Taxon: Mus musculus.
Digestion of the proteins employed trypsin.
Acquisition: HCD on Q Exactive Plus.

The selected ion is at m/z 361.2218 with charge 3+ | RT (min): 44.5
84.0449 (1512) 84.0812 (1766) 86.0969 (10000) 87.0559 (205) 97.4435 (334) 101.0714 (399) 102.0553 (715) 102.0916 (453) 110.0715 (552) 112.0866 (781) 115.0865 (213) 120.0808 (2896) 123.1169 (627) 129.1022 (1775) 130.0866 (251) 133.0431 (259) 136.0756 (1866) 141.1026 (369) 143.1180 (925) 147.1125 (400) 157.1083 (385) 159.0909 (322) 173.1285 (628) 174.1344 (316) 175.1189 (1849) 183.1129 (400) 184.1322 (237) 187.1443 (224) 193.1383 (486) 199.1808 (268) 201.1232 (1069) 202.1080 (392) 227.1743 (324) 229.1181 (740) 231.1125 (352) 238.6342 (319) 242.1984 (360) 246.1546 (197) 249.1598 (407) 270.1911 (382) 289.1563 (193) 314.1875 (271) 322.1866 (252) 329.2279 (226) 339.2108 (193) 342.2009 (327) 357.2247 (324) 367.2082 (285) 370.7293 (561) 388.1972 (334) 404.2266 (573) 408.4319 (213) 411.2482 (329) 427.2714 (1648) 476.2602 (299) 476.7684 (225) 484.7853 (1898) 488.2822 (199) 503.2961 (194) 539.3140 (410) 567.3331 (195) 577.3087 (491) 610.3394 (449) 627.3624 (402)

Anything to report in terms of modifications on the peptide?
No, there is none to report.

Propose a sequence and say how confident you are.
IDLLAQPRR [99%]

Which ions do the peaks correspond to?
84.04 is imm(Q-NH3) | 86.10 is imm(L/I) | 101.07 is imm(Q) | 112.09 is imm(R-NH3) | 157.11 is y1-H2O | 175.12 is y1 | 199.18 is int LL-CO | 201.12 is a2 | 227.17 is int LL | 229.12 is b2 | 314.19 is y5²⁺ | 342.20 is b3 | 370.73 is y6²⁺ | 411.25 is y3-NH3 | 427.27 is y7²⁺ | 484.79 is y8²⁺ | 610.34 is y5-NH3 | 627.36 is y5

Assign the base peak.
The ion imm(L/I) accounts for m/z 86.0969: the immonium ion of leucine or isoleucine.

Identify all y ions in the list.
y1, y5, y6, y7 and y8.

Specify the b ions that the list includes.
b2 and b3.

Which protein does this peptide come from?
Centrosomal protein of 170 kDa (Cep170, Q6A065), residues 1137 to 1145.